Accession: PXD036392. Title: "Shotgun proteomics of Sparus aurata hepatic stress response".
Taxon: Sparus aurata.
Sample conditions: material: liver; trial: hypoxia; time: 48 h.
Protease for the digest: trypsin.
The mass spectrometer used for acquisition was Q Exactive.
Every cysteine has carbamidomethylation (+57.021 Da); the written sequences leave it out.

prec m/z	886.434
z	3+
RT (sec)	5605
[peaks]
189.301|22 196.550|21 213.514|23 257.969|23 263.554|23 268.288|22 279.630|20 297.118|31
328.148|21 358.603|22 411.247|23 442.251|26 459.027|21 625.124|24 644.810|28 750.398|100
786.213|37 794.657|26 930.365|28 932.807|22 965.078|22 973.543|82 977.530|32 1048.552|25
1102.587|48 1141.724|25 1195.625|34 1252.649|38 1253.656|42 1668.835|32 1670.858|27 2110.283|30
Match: QGQFSNPETPGYVGFANLPNQVHR
Probability: 90%
Close rivals: -
Mods: none
Elemental formula: C118H173N35O36
Calculated mass: 2656.2782 Da
Bond coverage: 7 of 23
Residues the ladder does not order: Q1-T9, P10-V13, N17-L18, P19-Q21, V22-R24
Fragment matches: {"b3-NH3+": 297.12, "int. PET": 328.15, "y3+": 411.25, "y6+": 750.40, "y8+": 977.53, "y9+": 1048.55, "y10+": 1195.63, "y11+": 1252.65, "y11+ isotope": 1253.66, "y15+": 1668.84}